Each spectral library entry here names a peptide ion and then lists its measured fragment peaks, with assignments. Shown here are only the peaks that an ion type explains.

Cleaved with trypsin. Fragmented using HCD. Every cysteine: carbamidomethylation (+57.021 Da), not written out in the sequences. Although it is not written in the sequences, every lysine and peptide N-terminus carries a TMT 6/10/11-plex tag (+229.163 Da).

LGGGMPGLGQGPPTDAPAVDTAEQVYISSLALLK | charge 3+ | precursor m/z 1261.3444
136.075 8 imm Y
141.101 7 internal AP-CO
169.096 18 internal AP
228.133 8 internal QV
230.169 39 whole tag
258.107 8 internal EQ
268.164 14 internal PGL
343.253 10 b1
376.273 98 y1
383.190 23 internal PAVD
400.273 7 b2
411.185 24 internal PPTD
457.294 7 b3
482.222 20 internal PPTDA
484.237 8 internal PAVDT
489.357 67 y2
514.315 26 b4
555.274 9 internal PAVDTA
602.440 48 y3
617.360 45 a5
645.354 100 b5
673.476 69 y4
786.559 26 y5
799.427 31 b7
873.591 33 y6
884.515 20 a8
912.510 51 b8
960.622 72 y7
969.532 30 b9
1069.594 22 a10
1073.705 28 y8
1097.589 87 b10
1154.611 91 b11
1236.768 56 y9
1335.831 15 y10
1449.766 10 b14
1463.898 9 y11
1564.788 47 b15
1635.826 39 b16
Assignment confidence: 99%

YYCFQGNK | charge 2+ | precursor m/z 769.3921
120.080 2 imm F
133.042 2 imm C(cam)
136.075 3 imm Y
230.169 100 whole tag
276.133 1 internal FQ
324.099 4 internal YC
365.236 20 a1
376.273 14 y1
393.231 36 b1
436.161 1 internal CFQ
473.289 2 y2-NH3
490.316 8 y2
528.298 8 a2
547.336 26 y3
556.293 19 b2
657.382 2 y4-H2O
658.367 6 y4-NH3
675.394 15 y4
688.327 13 a3
716.322 23 b3
760.390 1 p-H2O++
760.879 3 p-NH3++
805.436 1 y5-NH3
822.460 13 y5
835.394 11 a4
863.388 11 b4
963.452 7 a5
965.462 3 y6-NH3
982.490 14 y6
991.446 13 b5
1048.468 6 b6
1134.521 3 a7
1145.554 17 y7
1162.511 5 b7
Assignment confidence: 99%

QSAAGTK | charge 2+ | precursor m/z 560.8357
159.075 1 internal SA
230.112 1 internal SAA
230.169 100 whole tag
330.232 26 a1
358.227 39 b1
376.273 21 y1
417.263 8 a2
427.247 3 b2-H2O
445.258 24 b2
477.320 10 y2
488.300 10 a3
498.284 2 b3-H2O
516.295 28 b3
516.331 2 y3-H2O
534.341 29 y3
551.831 2 p-H2O++
552.323 6 p-NH3++
587.331 19 b4
605.377 24 y4
644.351 15 b5
676.414 17 y5
727.387 2 b6-H2O
763.449 34 y6
Assignment confidence: 99%

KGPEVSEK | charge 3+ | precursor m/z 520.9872
230.169 100 whole tag
284.122 5 internal GPE
294.216 8 b1++
322.726 18 b2++
376.273 33 y1
435.773 68 b4++
485.307 16 b5++
505.314 15 y2
514.983 10 p-H2O+++
528.822 11 b6++
559.428 6 a1
587.423 12 b1
592.346 52 y3
644.445 7 b2
691.413 27 y4
820.456 7 y5
842.542 6 a4
870.539 14 b4
917.505 17 y6
941.612 5 a5
969.607 7 b5
974.527 48 y7
1056.633 5 b6
1185.682 4 b7
Assignment confidence: 99%

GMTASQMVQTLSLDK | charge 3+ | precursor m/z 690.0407
198.086 5 internal SQ-H2O
216.097 7 internal SQ
228.133 5 internal VQ
230.169 65 whole tag
376.274 47 y1
418.230 8 b2
491.300 32 y2
501.264 5 b3-H2O
519.277 18 b3
562.319 4 a4
590.313 35 b4
604.382 18 y3
659.334 16 b5-H2O
677.344 20 b5
777.407 19 a6
787.392 16 b6-H2O
804.496 15 y5
805.402 100 b6
905.539 9 y6
908.446 10 a7
936.441 56 b7
1007.509 4 a8
1033.600 4 y7
1035.509 17 b8
Assignment confidence: 99%